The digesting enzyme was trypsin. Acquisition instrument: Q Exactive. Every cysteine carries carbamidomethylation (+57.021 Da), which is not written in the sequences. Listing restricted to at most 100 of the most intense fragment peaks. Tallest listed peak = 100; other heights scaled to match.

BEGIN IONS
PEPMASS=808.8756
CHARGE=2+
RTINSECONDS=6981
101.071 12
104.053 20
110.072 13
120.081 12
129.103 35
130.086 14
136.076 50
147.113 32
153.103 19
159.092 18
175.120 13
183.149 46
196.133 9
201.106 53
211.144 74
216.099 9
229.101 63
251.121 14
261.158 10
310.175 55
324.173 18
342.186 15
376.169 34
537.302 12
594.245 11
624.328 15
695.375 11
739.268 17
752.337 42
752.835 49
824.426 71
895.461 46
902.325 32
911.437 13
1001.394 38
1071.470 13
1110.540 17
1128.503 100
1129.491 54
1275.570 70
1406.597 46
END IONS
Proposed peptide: LPMFGCTDASQVYK
Estimated confidence: 99%
Mods: only the fixed ones
Theoretical neutral mass: 1615.7375 Da
Precursor mass error: -0.5 ppm
Matched intensity: 71%
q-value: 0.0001
Neutral mass: 1615.737 Da
Marked peaks:
101.071,imm Q
104.053,imm M
120.081,imm F
129.103,y1-H2O
130.086,y1-NH3
136.076,imm Y
147.113,y1
183.149,a2
201.106,internal PM-CO
211.144,b2
216.099,internal SQ
229.101,internal PM
310.175,y2
324.173,b3-H2O
342.186,b3
376.169,internal PMF
537.302,y4
624.328,y5
695.375,y6
752.337,y13++
752.835,y13++ isotope
911.437,y8
1071.470,y9
1128.503,y10
1275.570,y11
1406.597,y12